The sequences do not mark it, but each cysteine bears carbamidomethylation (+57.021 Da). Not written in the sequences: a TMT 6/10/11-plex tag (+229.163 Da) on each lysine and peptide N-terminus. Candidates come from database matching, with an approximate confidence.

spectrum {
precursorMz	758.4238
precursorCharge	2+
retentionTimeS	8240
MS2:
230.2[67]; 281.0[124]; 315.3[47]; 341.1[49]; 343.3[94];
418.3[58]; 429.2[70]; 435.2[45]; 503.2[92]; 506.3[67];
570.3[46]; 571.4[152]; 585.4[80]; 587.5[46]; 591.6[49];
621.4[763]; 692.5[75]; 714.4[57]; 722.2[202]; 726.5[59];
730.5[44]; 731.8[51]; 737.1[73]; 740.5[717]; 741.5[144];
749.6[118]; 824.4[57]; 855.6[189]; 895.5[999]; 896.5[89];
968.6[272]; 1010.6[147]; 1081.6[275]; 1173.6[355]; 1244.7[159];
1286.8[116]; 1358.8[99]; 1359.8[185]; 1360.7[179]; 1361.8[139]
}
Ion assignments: y3 +YPR at 435.2, y6 +YII at 824.4, y7 +A at 895.5, y8 +D at 1010.6, y9 +Y at 1173.6, y9 2+ at 587.5, b1 +L at 343.3, b2 +Y at 506.3, b3 +D at 621.4, b4 +A at 692.5, b5 +Y at 855.6, b6 +I at 968.6, b7 +I at 1081.6, b8 +Y at 1244.7, y3-NH3 at 418.3, a1 at 315.3, p-H2O 2+ at 749.6, y7 isotope at 896.5
Candidate: LYDAYIIYPR
Assignment confidence: 0.99
Alternatives: none
Modifications: only the fixed ones
Explained intensity: 58%
Taxon: Mus musculus
Measured neutral mass: 1514.833 Da

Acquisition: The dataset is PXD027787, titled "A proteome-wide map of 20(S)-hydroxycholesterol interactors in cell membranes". Biological source: Mus musculus. Recorded for this sample: strain: NIH3T3; material: cell lysate; extract: biotinylated 20(S)-hydroxycholesterol probe pulldown; method: TMT6plex labelling, real-time search. Digested with trypsin. Frag. method: CID. MS2 resolution: low (0.5 m/z tolerance).